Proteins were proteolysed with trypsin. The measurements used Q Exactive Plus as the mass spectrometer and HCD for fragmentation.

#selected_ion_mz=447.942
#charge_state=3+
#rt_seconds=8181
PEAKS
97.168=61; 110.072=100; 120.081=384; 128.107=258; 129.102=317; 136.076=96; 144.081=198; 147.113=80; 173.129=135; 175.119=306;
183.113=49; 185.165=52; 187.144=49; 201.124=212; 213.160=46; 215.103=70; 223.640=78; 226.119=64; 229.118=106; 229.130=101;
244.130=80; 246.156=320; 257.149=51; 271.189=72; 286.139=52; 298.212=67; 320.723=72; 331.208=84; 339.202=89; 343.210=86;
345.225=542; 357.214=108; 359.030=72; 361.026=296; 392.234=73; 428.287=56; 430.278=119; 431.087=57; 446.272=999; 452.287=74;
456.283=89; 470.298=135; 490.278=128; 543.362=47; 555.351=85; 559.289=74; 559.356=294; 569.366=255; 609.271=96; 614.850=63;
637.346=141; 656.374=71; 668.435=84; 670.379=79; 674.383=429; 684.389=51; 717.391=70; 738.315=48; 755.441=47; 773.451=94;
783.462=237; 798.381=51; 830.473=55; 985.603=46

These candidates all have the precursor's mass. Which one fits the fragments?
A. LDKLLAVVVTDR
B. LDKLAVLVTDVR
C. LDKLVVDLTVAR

Best fit: C
Counting the matched b and y ions gives 5 for A, 5 for B and 16 for C.

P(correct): 0.99
Interpreted peaks: {"y1": 175.119, "internal LV-CO": 185.165, "a2": 201.124, "internal LV": 213.160, "internal VD": 215.103, "y4²⁺": 223.640, "b2": 229.118, "y2-NH3": 229.130, "internal DK": 244.130, "y2": 246.156, "b3-H2O": 339.202, "y3": 345.225, "b3": 357.214, "b7²⁺": 392.234, "y4": 446.272, "b4-H2O": 452.287, "internal DKLV": 456.283, "b4": 470.298, "y5": 559.356, "b5": 569.366, "y6-H2O": 656.374, "b6": 668.435, "y6": 674.383, "y7-H2O": 755.441, "y7": 773.451, "b7": 783.462, "y9": 985.603}
Probably co-isolated: KAPDFM[+15.9949]FFAPR [z=3] - y3 343.210, y4 490.278, b5 559.289, y5 637.346